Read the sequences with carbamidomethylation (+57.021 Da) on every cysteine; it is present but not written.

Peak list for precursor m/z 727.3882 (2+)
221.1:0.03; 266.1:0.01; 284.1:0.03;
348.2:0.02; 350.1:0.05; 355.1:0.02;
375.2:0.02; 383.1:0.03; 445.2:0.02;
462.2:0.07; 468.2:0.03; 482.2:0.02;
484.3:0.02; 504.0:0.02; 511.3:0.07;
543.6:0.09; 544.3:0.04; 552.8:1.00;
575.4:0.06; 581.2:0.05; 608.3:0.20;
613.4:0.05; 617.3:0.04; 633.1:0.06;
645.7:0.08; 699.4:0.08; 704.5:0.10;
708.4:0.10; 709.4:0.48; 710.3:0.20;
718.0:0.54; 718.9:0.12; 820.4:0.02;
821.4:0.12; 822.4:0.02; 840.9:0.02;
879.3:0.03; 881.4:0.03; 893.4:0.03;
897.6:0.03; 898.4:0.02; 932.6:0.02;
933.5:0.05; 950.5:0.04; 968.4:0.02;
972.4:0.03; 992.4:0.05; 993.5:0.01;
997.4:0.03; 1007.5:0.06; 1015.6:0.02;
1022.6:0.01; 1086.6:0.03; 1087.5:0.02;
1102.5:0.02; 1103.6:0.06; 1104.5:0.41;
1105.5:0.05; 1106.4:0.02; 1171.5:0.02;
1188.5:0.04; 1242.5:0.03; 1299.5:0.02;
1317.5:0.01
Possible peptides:
1) YGEPGEVFINK[Label:13C(6)15N(2)]GK[Label:13C(6)15N(2)]	near certain, 99%
Modifications: a heavy SILAC label on K11 and a heavy SILAC label on K13 | Chemical formula: C54[13C]12H100N12[15N]4O20 | Calculated monoisotopic mass: 1452.7584 Da | Precursor error: +2.4 ppm | Share of listed intensity explained: 62% | Bonds covered: 9 of 12 | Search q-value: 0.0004 | Species: Homo sapiens | Measured neutral mass: 1452.762 Da | Order not shown by the fragments: Y1-G2, V7-F8, G12-K13
Ions assigned: 552.8 (y10++); 718.0 (prec-H2O++); 1104.5 (y10); 608.3 (y11-H2O++); 821.4 (y7); 704.5 (y6-H2O); 543.6 (y10-H2O++); 462.2 (y4); 633.1 (b6); 575.4 (y5); 1007.5 (y9); 350.1 (b3); 992.4 (b9); 1105.5 (y10 isotope); 933.5 (y8-NH3); 617.3 (y11++); 950.5 (y8); 1086.6 (y10-H2O); 221.1 (b2); 879.3 (b8); 1242.5 (b11); 1106.4 (b10); 348.2 (y3); 822.4 (y7 isotope); 993.5 (b9 isotope)

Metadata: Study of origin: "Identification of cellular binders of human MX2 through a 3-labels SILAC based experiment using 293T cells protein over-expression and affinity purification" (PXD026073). Derived from Homo sapiens. Sample details: strain: 293T; material: cell lysate; extract: streptavidin affinity purification. The proteins were cleaved with trypsin. For these measurements the instrument was LTQ Orbitrap Velos. Fragment tolerance: 0.5 m/z.